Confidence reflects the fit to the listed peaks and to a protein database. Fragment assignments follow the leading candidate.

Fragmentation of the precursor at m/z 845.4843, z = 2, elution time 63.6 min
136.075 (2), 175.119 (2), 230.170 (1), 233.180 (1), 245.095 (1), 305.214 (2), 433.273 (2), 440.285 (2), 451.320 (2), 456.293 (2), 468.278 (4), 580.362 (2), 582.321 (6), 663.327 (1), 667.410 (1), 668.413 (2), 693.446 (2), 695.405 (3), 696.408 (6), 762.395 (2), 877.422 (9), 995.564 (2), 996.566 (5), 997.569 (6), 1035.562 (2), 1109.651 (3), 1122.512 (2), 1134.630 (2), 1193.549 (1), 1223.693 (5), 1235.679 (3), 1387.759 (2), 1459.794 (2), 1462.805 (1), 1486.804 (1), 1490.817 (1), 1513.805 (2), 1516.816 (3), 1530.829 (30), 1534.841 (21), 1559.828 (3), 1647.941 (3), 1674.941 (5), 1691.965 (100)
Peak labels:
y1 +R	175.119
y4 +PLA	456.293
y9	995.564
b1 +[TMTpro]-Y	468.278
b2 +N	582.321
b3 +L	695.405
a1	440.285
a3	667.410
imm. Y	136.075
whole tag	305.214
Putative peptide: [TMTpro]-YNLPNQVTPLAR
Chance of being right: 90%
Alternatives: none found
Mods: a TMTpro tag on the N-terminus; Mass error: +0.4 ppm; Share of listed intensity explained: 10%; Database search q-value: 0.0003; From protein: Protein bassoon (Bsn, O88778); Residues: 1795-1806; Neutral mass: 1688.954 Da; Stretches of unproven order: P4-T8, P9-A11
Likely co-fragmented peptide: [TMTpro]-NEDVDPM[Oxidation]AASAEYELEK[TMTpro] [z=3] - y1 451.320, y2 580.362, b3 663.327, y3 693.446, b4 762.395, b5 877.422

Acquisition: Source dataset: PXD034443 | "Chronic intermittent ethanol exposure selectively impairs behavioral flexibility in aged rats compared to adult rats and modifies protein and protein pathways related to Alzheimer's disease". Organism(s): Rattus norvegicus. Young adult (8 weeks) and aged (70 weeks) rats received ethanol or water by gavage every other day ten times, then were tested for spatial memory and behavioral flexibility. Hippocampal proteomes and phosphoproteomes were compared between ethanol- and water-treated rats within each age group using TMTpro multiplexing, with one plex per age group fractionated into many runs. The enzyme used for digestion was trypsin. Acquisition instrument: Q Exactive HF.